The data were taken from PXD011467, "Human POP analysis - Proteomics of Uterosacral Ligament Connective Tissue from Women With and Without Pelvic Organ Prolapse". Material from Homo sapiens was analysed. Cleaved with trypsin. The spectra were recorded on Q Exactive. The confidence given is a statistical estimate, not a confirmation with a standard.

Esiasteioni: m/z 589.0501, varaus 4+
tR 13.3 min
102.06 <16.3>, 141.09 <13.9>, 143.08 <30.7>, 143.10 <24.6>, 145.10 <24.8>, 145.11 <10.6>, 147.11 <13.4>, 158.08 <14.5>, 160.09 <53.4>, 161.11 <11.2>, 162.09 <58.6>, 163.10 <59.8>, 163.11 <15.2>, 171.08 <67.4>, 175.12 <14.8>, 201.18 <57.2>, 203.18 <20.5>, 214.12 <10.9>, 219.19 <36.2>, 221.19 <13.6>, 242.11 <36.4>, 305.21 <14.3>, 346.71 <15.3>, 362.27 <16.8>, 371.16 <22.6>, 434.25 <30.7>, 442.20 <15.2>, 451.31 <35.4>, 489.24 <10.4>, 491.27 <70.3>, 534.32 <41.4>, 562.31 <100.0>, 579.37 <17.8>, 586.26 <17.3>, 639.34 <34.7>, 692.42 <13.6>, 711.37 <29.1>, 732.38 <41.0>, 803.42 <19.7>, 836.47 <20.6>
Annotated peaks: 562.31 (b3); 491.27 (b2); 171.08 (internal-P[Oxidation]G); 534.32 (a3); 732.38 (b5); 242.11 (internal-GAP[Oxidation]); 451.31 (y1); 639.34 (y10^2); 434.25 (b1); 143.08 (internal-P[Oxidation]G-28); 711.37 (y12^2); 371.16 (internal-P[Oxidation]GAE); 836.47 (y6); 803.42 (b6); 579.37 (y3); 586.26 (internal-P[Oxidation]GRDGS); 102.06 (imm. E); 346.71 (y4^2); 442.20 (internal-P[Oxidation]GRD); 692.42 (y4)
Rank 1: [iTRAQ8plex]-EGAP[Oxidation]GAEGSP[Oxidation]GRDGSP[Oxidation]GAK[iTRAQ8plex]
Posterior probability: 0.75